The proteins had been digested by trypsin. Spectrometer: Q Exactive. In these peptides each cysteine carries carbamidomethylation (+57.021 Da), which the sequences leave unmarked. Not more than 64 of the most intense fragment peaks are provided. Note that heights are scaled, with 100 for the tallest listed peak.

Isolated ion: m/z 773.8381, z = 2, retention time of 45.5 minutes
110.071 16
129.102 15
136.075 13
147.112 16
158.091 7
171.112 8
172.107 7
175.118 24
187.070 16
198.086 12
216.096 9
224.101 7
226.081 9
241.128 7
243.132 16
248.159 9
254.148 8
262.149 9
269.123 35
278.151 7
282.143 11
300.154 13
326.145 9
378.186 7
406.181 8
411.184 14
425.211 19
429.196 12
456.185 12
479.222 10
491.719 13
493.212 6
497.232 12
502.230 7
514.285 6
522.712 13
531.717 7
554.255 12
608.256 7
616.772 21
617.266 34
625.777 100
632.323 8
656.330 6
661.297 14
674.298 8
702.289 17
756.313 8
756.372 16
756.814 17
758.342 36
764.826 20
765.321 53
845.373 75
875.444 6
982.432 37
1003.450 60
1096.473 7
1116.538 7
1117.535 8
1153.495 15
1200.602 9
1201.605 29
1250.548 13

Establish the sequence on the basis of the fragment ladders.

Precursor m/z 773.8381 at 2+ works out to 1545.662 Da neutral mass.

From a start of water plus a proton (19.018), the y ions read from the C-terminal end:
y1 175.118: +156.100 = R
y2 262.149: +87.031 = S
y3 425.211: +163.062 = Y
y4 554.255: +129.044 = E
y6 758.342: +204.087 = a gap that could be F + G
y7 845.373: +87.031 = S
y8 982.432: +137.059 = H
y9 1096.473: +114.041 = N
y10 1153.495: +57.022 = G
y11 1250.548: +97.053 = P
Going from the last y ion to the whole peptide (MH+): 296.12 = residues left unassigned

We read the b series from the N-terminus, starting from a proton (1.007):
b 226.081: +225.074 = residues left unassigned
b 702.289: +476.208 = residues left unassigned

Joining the ladders at b 226.081 and y 1250.548: 71.05 = A

So far the sequence reads {225.074}APGNHS{204.087}EYSR, with masses in place of the unread parts.

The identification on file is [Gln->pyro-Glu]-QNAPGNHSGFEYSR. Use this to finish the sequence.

225.074 Da is [Gln->pyro-Glu]-QN, whose residues add up to 225.075.
204.087 Da is GF, whose residues add up to 204.090.
Peptide mass: 1545.660 Da (calculated).

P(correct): 0.99
Matched peaks:
175.118  y(1) +R
262.149  y(2) +S
425.211  y(3) +Y
554.255  y(4) +E
758.342  y(6) +GF
845.373  y(7) +S
982.432  y(8) +H
491.719  y(8) 2+
1096.473  y(9) +N
1153.495  y(10) +G
1250.548  y(11) +P
625.777  y(11) 2+
661.297  y(12) 2+ +A
226.081  b(2) +[Gln->pyro-Glu]-QN
702.289  b(7)
158.091  y(1)-NH3
616.772  y(11)-H2O 2+
617.266  y(11)-NH3 2+
198.086  a(2)
269.123  a(3)
674.298  a(7)
764.826  precursor-H2O 2+
765.321  precursor-NH3 2+
406.181  int PGNH
493.212  int PGNHS
110.071  imm H
136.075  imm Y
Likely co-fragmented peptide: EGLELPEDEEEKK [z=2] - y(1) 147.112, b(2) 187.070, b(3) 300.154, b(4) 429.196, y(8) 1003.450, y(9) 1116.538